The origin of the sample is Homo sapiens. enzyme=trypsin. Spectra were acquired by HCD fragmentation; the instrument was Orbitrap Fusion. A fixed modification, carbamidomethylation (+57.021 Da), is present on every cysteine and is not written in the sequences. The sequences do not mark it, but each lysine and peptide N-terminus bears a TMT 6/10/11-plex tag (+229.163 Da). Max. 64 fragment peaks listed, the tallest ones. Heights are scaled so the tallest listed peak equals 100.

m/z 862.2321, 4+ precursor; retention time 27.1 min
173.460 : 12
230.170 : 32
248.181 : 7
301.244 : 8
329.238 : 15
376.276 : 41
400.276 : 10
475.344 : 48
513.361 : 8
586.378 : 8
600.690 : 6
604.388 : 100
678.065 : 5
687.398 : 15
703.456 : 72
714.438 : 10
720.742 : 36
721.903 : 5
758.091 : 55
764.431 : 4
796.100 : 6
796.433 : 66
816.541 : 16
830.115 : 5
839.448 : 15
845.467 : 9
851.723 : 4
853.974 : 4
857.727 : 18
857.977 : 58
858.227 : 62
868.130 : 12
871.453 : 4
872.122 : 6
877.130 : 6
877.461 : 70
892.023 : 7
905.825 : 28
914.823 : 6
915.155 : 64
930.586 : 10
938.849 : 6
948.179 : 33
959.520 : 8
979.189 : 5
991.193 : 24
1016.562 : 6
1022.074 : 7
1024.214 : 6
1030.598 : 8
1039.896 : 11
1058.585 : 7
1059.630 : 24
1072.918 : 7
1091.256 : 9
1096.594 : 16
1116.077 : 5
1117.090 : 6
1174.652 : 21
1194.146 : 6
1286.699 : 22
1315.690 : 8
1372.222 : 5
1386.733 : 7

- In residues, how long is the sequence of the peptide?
  The peptide is 24 residues long.

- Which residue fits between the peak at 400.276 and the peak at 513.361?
  Delta = 113.085; match: leucine or isoleucine (L/I) (residue mass 113.084).

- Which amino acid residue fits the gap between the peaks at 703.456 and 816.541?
  The peaks are 113.085 apart, matching leucine or isoleucine (L/I) with residue mass 113.084.

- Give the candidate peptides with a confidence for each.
  VALSNMNVIDRKPYPDDENLVEVK - 99%

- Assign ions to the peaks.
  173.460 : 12 [?]
230.170 : 32 [whole tag]
248.181 : 7 [?]
301.244 : 8 [a1]
329.238 : 15 [b1]
376.276 : 41 [y1]
400.276 : 10 [b2]
475.344 : 48 [y2]
513.361 : 8 [b3]
586.378 : 8 [y3-H2O]
600.690 : 6 [b12+++]
604.388 : 100 [y3]
678.065 : 5 [?]
687.398 : 15 [b14+++]
703.456 : 72 [y4]
714.438 : 10 [b5]
720.742 : 36 [y14+++]
721.903 : 5 [b11++]
758.091 : 55 [b16+++]
764.431 : 4 [?]
796.100 : 6 [?]
796.433 : 66 [b17+++]
816.541 : 16 [y5]
830.115 : 5 [?]
839.448 : 15 [b18+++]
845.467 : 9 [?]
851.723 : 4 [?]
853.974 : 4 [?]
857.727 : 18 [precursor-H2O++++]
857.977 : 58 [precursor-NH3++++]
858.227 : 62 [precursor-NH3++++ isotope]
868.130 : 12 [?]
871.453 : 4 [?]
872.122 : 6 [?]
877.130 : 6 [?]
877.461 : 70 [b19+++]
892.023 : 7 [b12-NH3++]
905.825 : 28 [?]
914.823 : 6 [?]
915.155 : 64 [b20+++]
930.586 : 10 [y6]
938.849 : 6 [?]
948.179 : 33 [b21+++]
959.520 : 8 [b7]
979.189 : 5 [?]
991.193 : 24 [b22+++]
1016.562 : 6 [?]
1022.074 : 7 [b14-NH3++]
1024.214 : 6 [b23+++]
1030.598 : 8 [b14++]
1039.896 : 11 [y23+++]
1058.585 : 7 [b8]
1059.630 : 24 [y7]
1072.918 : 7 [?]
1091.256 : 9 [?]
1096.594 : 16 [?]
1116.077 : 5 [?]
1117.090 : 6 [?]
1174.652 : 21 [y8]
1194.146 : 6 [b17++]
1286.699 : 22 [b10]
1315.690 : 8 [b19++]
1372.222 : 5 [b20++]
1386.733 : 7 [y10]

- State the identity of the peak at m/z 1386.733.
  You are looking at y10 at m/z 1386.733, which corresponds to the last 10 residues (PDDENLVEVK), charge 1+.

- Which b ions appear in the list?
  b1, b2, b3, b5, b7, b8, b10, b11, b12, b14, b16, b17, b18, b19, b20, b21, b22 and b23.

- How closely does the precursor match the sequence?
  The error is +2.8 ppm, given a calculated m/z of 862.2297.

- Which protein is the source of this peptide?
  Puromycin-sensitive aminopeptidase-like protein (NPEPPSL1, A6NEC2), residues 211 to 234; the same sequence is also encoded elsewhere (other genes: 1).